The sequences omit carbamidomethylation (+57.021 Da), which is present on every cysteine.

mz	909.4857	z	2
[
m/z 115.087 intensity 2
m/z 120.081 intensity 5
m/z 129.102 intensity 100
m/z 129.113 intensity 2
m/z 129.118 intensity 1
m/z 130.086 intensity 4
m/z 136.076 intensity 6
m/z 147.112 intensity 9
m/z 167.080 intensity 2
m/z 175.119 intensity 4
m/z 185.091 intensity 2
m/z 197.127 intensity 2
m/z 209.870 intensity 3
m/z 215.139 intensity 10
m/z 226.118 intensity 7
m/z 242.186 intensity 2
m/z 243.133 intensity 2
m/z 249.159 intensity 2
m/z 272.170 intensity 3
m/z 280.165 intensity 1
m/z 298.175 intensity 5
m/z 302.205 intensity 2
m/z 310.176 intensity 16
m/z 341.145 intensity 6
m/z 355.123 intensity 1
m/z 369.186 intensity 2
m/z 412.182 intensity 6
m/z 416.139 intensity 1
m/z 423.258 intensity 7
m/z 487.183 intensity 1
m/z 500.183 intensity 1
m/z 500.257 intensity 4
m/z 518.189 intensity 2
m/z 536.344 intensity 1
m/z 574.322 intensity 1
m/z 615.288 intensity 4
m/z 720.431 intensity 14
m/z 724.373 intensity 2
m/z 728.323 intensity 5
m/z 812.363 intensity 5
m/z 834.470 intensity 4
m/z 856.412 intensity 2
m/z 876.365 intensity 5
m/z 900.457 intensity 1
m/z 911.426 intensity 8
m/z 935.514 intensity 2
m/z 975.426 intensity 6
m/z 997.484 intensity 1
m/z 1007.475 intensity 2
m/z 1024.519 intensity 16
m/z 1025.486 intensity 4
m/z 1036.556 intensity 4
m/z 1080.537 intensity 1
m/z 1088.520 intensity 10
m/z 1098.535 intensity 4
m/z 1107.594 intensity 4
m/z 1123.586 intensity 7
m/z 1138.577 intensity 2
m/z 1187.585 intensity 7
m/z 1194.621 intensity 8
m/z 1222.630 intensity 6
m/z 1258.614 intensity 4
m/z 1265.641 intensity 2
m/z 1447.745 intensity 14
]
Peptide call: ELKPQDATTNPSLIYK [confident, 99%]
Intensity explained: 61%; Bond coverage: 12 of 15; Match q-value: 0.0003; Organism: Phaeodactylum tricornutum; Neutral mass: 1816.957 Da; Order not shown by the fragments: E1-L2, P4-Q5, P11-S12
Interpreted peaks: y1 +K = 147.112; y2 +Y = 310.176; y3 +I = 423.258; y4 +L = 536.344; y6 +PS = 720.431; y7 +N = 834.470; y8 +T = 935.514; y9 +T = 1036.556; y10 +A = 1107.594; y11 +D = 1222.630; y13 +PQ = 1447.745; y13^2 = 724.373; b2 +EL = 243.133; b10 = 1098.535; y1-18 = 129.102; y1-17 = 130.086; b10-18 = 1080.537; a2 = 215.139; int. PSL-18 = 280.165; int. PSL = 298.175; int. PQD = 341.145; int. PQDA = 412.182; int. PSLIY = 574.322; immonium Y = 136.076

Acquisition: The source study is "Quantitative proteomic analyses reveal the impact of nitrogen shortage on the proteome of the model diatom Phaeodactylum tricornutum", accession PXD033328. The sample derives from Phaeodactylum tricornutum. The study provides a reference proteome of the model diatom Phaeodactylum tricornutum under nitrogen shortage. Cells were grown for 7 days in triplicate flasks in nitrogen-rich (10N10P) or nitrate-free (00N10P) artificial seawater medium, and proteomes were compared by label-free quantitative proteomics. Conditions of this sample: strain: Pt1 CCMP2561; material: cells; time: 7 days. The digesting enzyme was trypsin. The peptide ions were fragmented by HCD; the mass spectrometer was Q Exactive HF.